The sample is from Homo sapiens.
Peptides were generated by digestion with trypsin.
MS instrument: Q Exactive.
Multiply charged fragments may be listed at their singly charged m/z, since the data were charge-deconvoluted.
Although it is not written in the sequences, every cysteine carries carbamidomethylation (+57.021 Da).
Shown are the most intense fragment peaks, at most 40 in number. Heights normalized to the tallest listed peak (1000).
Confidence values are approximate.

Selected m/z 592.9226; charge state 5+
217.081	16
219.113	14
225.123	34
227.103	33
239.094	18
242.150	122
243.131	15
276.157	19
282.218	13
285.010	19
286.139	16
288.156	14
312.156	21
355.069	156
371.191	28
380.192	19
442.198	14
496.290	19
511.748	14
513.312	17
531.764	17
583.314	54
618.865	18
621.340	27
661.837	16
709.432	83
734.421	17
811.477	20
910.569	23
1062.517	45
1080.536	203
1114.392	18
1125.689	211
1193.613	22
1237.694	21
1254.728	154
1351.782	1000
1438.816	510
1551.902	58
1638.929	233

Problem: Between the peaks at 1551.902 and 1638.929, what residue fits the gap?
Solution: The two peaks differ by 87.027; this matches serine (S), residue mass 87.032.

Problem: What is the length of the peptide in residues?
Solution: Its length is 26 residues.

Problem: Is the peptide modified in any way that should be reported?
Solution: Yes, this peptide carries deamidation on N9.

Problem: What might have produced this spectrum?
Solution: LQELHLSSN(deam)GLESLSPEFLRPVPQLR [90%]

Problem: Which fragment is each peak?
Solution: 513.312: y4, 709.432: y6, 1125.689: y9, 1254.728: y10, 1351.782: y11, 1438.816: y12, 1551.902: y13, 1638.929: y14, 242.150: b2, 371.191: b3, 621.340: b5, 734.421: b6, 1080.536: b10, 1193.613: b11, 661.837: b12^2+, 496.290: y4-NH3, 1237.694: y10-NH3, 618.865: y10-H2O^2+, 225.123: b2-NH3, 1062.517: b10-H2O, 531.764: b10-H2O^2+, 217.081: internal ES, 227.103: internal PE, 286.139: internal N(deam)GL, 288.156: internal LSS, 380.192: internal ELH

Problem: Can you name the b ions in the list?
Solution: b2, b3, b5, b6, b10, b11 and b12.

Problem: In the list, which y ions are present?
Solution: y4, y6, y9, y10, y11, y12, y13 and y14.